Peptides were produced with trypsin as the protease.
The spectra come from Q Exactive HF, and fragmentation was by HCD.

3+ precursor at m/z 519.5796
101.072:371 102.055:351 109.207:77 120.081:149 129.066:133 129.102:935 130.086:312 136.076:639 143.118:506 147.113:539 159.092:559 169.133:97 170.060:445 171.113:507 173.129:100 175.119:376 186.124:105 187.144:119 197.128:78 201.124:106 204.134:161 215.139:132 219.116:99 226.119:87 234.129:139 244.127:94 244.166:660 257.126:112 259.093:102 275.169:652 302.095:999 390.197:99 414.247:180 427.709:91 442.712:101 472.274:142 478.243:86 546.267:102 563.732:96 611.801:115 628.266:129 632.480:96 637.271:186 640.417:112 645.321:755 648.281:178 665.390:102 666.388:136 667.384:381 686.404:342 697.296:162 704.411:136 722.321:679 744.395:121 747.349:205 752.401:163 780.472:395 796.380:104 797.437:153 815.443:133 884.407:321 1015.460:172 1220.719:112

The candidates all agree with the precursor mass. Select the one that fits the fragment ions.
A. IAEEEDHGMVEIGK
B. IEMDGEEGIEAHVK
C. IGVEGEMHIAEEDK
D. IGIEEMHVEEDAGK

Option D, IGIEEMHVEEDAGK. Per candidate, the matched b and y ions number 3 for A, 2 for B, 3 for C and 12 for D.

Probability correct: 0.99
Fragment annotation: 102.055 [imm E]; 129.102 [y1-H2O]; 130.086 [y1-NH3]; 143.118 [a2]; 147.113 [y1]; 171.113 [b2]; 186.124 [y2-H2O]; 204.134 [y2]; 275.169 [y3]; 390.197 [y4]; 442.712 [y8^2]; 628.266 [y11-H2O^2]; 637.271 [y11^2]; 648.281 [y6]; 722.321 [y13^2]; 747.349 [y7]; 884.407 [y8]; 1015.460 [y9]
Apparently also in the isolation window: KTTAAGDVETIDLPK, charge 3, m/z 520.28; its peaks: 244.166 [y2]; 472.274 [y4]; 645.321 [b7]; 686.404 [y6]; 815.443 [y7]